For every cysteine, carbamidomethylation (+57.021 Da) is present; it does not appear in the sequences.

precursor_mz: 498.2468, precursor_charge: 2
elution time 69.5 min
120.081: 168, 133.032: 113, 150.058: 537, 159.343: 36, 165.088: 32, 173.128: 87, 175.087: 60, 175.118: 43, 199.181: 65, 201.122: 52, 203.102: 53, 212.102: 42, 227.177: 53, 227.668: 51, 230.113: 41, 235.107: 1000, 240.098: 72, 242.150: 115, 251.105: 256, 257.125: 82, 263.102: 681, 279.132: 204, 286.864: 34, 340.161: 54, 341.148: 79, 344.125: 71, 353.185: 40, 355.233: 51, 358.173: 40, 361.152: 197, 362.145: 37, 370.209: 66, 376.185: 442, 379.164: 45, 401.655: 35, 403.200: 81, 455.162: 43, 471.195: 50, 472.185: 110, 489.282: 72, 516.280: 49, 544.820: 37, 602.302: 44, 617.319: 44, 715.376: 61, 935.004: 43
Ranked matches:
1. DFLLQQTM (98%)
PTMs: none
Molecular formula: C44H70N10O14S
Monoisotopic mass: 994.4794 Da
Precursor mass error: -0.3 ppm
Intensity explained: 70%
Cleavages seen: 5 of 7
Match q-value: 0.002
Order not fixed by the main ion series: D1-F2, L4-Q5
Matched peaks: immonium F (120.081), y1 (150.058), internal LL-CO (199.181), internal QT-H2O (212.102), internal LL (227.177), internal QT (230.113), a2 (235.107), internal LQ (242.150), y2 (251.105), internal QQ (257.125), b2 (263.102), internal LLQ (355.233), b3-H2O (358.173), y3-H2O (361.152), internal LQQ (370.209), b3 (376.185), y3 (379.164), y5-H2O (602.302), y6-H2O (715.376)

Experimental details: Species: Homo sapiens. Proteomic analysis of colon biopsy tissue from ulcerative colitis patients, comparing responders and non-responders to infliximab, and severe versus mild disease without infliximab history. The aim is to identify candidate drug targets and predictors of non-response to infliximab. The peptides come from proteins digested with trypsin. The instrument in this experiment was Orbitrap Exploris 480; ions were fragmented by HCD.